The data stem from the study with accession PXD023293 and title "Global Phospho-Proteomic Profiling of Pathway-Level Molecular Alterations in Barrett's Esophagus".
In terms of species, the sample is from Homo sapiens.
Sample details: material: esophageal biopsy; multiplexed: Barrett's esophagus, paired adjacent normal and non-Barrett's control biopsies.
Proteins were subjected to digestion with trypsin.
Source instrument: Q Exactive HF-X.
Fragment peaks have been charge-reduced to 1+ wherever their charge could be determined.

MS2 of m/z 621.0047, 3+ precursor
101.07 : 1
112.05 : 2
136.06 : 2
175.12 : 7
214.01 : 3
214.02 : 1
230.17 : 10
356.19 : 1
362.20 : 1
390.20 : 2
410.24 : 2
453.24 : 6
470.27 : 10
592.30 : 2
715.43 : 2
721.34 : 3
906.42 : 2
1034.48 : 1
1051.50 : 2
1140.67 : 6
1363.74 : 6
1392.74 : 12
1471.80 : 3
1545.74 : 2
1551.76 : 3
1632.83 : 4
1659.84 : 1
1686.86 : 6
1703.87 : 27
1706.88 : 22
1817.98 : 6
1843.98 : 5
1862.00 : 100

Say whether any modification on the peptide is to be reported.
Yes. On the peptide: a TMT 6/10/11-plex tag on the N-terminus, carbamidomethylation on C1 and a TMT 6/10/11-plex tag on K8.

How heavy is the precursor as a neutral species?
Neutral mass = 3 × (m/z − 1.00728) = 1859.992 Da.

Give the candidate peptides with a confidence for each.
[+229.1629]-C[+57.0215]TTEGQQK[+229.1629]PPTR
Confidence: very strong, 99%

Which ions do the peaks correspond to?
230.17  tag ion
470.27  y(4)
175.12  y(1)
1140.67  y(8)
453.24  y(4)-NH3
721.34  b(4)
1471.80  y(11)
390.20  b(1)
906.42  b(6)
592.30  b(3)
362.20  a(1)
101.07  imm(Q)
1034.48  b(7)
356.19  y(3)-NH3

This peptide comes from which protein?
Vezatin (VEZT, Q9HBM0), residues 41 to 52.

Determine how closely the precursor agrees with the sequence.
Using the theoretical m/z of 621.0049, one obtains an error of -0.4 ppm.

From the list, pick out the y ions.
y1, y4, y8 and y11.

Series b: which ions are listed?
b1, b3, b4, b6 and b7.